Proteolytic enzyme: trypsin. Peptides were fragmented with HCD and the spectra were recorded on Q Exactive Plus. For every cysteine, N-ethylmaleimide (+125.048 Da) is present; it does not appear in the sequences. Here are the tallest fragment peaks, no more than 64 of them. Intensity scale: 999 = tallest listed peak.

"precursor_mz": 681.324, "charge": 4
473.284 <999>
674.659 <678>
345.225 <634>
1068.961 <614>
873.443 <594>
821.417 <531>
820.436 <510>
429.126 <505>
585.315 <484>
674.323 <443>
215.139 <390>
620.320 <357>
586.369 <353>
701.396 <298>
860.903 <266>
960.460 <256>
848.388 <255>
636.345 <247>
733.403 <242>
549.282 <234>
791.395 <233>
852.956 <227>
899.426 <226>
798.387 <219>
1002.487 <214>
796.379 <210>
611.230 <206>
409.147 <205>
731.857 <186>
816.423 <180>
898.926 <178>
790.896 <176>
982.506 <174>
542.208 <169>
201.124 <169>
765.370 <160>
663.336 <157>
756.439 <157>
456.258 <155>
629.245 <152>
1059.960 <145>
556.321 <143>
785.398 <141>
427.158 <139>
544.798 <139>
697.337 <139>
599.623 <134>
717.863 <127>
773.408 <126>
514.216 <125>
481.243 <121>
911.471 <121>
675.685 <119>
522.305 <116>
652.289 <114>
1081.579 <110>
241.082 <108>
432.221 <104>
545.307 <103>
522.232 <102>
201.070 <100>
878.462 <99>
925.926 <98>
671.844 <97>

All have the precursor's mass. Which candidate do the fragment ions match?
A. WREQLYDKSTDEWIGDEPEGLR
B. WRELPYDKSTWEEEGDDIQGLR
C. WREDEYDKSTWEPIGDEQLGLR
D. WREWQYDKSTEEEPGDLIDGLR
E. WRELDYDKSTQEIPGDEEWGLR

(B)

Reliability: 99%
Marked peaks: 345.225 y3, 456.258 y4-NH3, 473.284 y4, 585.315 b4, 586.369 y5, 701.396 y6, 731.857 b11(2+), 796.379 b12(2+), 816.423 y7, 860.903 b13(2+), 873.443 y8, 960.460 b7, 1002.487 y9, 1059.960 b17-H2O(2+), 1068.961 b17(2+)